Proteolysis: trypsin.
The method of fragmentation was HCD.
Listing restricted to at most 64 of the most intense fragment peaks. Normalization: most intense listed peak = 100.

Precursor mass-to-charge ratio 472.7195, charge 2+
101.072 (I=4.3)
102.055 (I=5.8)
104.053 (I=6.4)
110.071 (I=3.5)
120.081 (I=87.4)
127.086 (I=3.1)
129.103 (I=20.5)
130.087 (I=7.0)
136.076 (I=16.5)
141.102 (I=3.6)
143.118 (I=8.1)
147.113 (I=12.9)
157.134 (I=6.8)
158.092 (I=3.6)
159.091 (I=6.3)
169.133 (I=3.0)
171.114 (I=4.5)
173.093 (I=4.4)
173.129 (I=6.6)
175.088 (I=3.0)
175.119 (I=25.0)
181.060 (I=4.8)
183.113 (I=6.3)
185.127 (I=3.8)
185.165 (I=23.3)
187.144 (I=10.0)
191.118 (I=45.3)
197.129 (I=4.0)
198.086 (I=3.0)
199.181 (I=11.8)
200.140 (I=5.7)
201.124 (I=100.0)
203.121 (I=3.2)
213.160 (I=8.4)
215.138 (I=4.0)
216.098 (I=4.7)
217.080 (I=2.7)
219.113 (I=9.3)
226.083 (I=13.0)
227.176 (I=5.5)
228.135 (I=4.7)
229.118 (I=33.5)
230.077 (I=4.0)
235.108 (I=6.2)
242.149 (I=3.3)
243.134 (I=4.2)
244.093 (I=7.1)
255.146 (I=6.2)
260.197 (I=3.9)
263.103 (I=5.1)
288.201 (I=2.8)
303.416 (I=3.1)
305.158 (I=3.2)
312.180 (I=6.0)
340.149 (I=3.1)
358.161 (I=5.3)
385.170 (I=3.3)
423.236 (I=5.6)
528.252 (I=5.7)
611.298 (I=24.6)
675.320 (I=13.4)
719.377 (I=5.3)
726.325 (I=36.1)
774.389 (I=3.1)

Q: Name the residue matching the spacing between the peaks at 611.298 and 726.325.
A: Difference 115.027, in line with aspartate (D) (residue mass 115.027).

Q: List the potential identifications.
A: AFDGMTFR
Certainty: high, 95%

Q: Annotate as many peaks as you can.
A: 120.081 immonium F, 191.118 a(2), 726.325 y(6), 175.119 y(1), 611.298 y(5), 219.113 b(2), 104.053 immonium M, 423.236 y(3), 158.092 y(1)-17, 305.158 y(2)-17

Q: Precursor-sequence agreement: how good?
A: That is an error of +2.4 ppm, since the calculated m/z is 472.7184.